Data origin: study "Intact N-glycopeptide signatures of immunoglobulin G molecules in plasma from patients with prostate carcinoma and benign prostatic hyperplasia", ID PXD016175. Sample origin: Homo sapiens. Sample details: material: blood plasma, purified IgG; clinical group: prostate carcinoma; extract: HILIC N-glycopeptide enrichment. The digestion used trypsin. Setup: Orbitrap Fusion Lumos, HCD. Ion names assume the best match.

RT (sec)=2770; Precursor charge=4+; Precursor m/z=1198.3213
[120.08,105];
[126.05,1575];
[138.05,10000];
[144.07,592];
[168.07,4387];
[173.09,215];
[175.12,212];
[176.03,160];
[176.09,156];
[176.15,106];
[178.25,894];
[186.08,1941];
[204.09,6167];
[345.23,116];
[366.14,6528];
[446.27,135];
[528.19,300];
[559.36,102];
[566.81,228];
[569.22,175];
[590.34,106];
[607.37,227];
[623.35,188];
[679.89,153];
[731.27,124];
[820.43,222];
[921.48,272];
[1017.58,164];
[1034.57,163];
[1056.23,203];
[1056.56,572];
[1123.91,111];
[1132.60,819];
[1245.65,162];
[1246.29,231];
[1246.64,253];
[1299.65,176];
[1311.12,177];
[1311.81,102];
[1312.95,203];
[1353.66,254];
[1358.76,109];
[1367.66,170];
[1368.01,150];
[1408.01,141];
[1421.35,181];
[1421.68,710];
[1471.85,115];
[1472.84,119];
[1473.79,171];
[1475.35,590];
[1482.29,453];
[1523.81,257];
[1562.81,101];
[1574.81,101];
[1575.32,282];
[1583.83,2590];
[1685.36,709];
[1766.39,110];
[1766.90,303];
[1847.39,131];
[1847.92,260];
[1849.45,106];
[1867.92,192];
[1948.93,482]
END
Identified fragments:
175.12 → y_1+ +R
345.23 → y_3+ +GL
446.27 → y_4+ +T
559.36 → y_5+ +L
820.43 → y_7+ +C[+57.0215]T
921.48 → y_8+ +T
1034.57 → y_9+ +L
607.37 → b_5+
1017.58 → b_9+
1132.60 → b_10+ +D
566.81 → b_10++
623.35 → b_11++ +L
1358.76 → b_12+ +L
679.89 → b_12++
1471.85 → b_13+ +L
590.34 → b_5-NH3+
138.05 → ox HexNAc fragment
144.07 → ox HexNAc fragment
168.07 → ox HexNAc-2H2O
186.08 → ox HexNAc-H2O
204.09 → ox HexNAc
366.14 → ox HexHexNAc
528.19 → ox Hex2HexNAc
1056.23 → Y1+++
1123.91 → Y2+++
1482.29 → Y0++
1583.83 → Y1++
1685.36 → Y2++
1766.39 → Y3++
1056.56 → Y1+++ isotope
1472.84 → b_13+ isotope
1766.90 → Y3++ isotope
Rank 1: LSLHRPALEDLLLGSEAN[+1825.6610]LTC[+57.0215]TLTGLR at M+1 [0.90]
Modifications: an N-glycan of composition HexNAc5Hex5 on N18 and carbamidomethylation on C21; Explained intensity: 81%; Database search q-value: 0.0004; Precursor neutral mass: 4789.256 Da (M+1 peak)